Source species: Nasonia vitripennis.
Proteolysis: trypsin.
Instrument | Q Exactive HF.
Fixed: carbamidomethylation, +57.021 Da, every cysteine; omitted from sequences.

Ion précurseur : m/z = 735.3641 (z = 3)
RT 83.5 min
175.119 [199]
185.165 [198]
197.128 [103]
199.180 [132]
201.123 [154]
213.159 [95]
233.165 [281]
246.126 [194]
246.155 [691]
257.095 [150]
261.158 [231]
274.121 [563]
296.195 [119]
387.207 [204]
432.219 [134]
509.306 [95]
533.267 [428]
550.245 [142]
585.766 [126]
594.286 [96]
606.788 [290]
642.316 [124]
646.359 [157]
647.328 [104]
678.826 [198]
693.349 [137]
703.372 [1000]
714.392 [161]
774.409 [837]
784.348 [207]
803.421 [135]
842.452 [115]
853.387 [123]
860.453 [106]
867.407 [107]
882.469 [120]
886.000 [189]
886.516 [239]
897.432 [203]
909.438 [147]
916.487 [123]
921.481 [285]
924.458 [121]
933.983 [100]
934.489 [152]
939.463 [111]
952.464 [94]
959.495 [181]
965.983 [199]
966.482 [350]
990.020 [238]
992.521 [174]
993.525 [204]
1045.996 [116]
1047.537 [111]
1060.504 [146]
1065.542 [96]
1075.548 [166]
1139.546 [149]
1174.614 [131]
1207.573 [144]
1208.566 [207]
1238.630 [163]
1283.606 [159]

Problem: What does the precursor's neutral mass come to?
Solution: It comes to 2203.070 Da, via (m/z − 1.00728) × 3.

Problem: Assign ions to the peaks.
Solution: 175.12 y1 | 246.16 y2 | 432.22 y4 | 533.27 y5 | 646.36 y6 | 703.37 y7 | 774.41 y8 | 921.48 y9 | 992.52 y10 | 1139.55 y11 | 1238.63 y12 | 909.44 y17++ | 965.98 y18++ | 1046.00 y19++ | 274.12 b2 | 387.21 b3 | 867.41 b7 | 966.48 b8 | 1065.54 b9 | 606.79 b10++ | 1283.61 b11 | 642.32 b11++ | 1075.55 y11-CH4SO | 1174.61 y12-CH4SO | 933.98 y18-CH4SO++ | 1047.54 b9-H2O | 246.13 a2 | 934.49 y18-CH4SO++ iso1 | 993.53 y10 iso1

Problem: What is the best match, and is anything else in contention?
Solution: ICLLDDHVVM(ox)AFAGLTADAR
Reliability: 0.99